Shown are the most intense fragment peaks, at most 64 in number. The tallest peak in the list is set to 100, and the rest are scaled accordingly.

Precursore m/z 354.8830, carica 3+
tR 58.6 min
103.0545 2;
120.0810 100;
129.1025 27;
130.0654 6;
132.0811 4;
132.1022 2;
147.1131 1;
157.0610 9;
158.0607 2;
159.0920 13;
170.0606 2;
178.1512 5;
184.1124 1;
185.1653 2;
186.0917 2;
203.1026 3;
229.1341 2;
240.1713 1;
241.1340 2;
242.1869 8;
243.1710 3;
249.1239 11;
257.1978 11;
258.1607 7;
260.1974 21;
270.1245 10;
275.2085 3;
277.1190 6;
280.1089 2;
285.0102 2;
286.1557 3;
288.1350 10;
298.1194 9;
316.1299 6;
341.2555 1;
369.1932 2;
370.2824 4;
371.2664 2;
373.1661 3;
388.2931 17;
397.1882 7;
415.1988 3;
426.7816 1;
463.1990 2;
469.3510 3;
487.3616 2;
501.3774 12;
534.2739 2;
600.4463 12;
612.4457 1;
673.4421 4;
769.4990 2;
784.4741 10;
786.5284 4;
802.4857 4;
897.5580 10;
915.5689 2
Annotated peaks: 132.1022: y1 +I; 260.1974: y2 +K; 388.2931: y3 +K; 501.3774: y4 +I; 600.4463: y5 +V; 786.5284: y6 +W; 915.5689: y7 +E; 277.1190: b2 +FE; 463.1990: b3 +W; 242.1869: y2-H2O; 243.1710: y2-NH3; 370.2824: y3-H2O; 371.2664: y3-NH3; 769.4990: y6-NH3; 897.5580: y7-H2O; 249.1239: a2; 257.1978: int KK; 258.1607: int WV-CO; 286.1557: int WV; 288.1350: int EW-CO; 298.1194: int EW-H2O; 316.1299: int EW; 341.2555: int VIK; 397.1882: int EWV-H2O; 415.1988: int EWV; 469.3510: int VIKK; 120.0810: imm. F; 159.0920: imm. W
Best match: FEWVIKKI
How sure: very high
Molecular formula: C54H83N11O11
Monoisotopic mass: 1061.6274 Da
Precursor error: -0.2 ppm
Matched intensity: 71%
Bond coverage: 7 of 7
Protein match: Unconventional myosin-X (MYO10, Q9HD67)
Protein's organism: Homo sapiens
Precursor neutral mass: 1061.627 Da
Residues the ladder does not order: none

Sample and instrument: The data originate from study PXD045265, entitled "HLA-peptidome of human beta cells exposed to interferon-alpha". Derived from Homo sapiens. Experimental condition: strain: ECN90 beta-cell line; material: pancreatic beta cells; treatment: interferon-alpha; fraction: even HPLC fractions pool. No protease was added before measurement. The measurements were made on Q Exactive HF.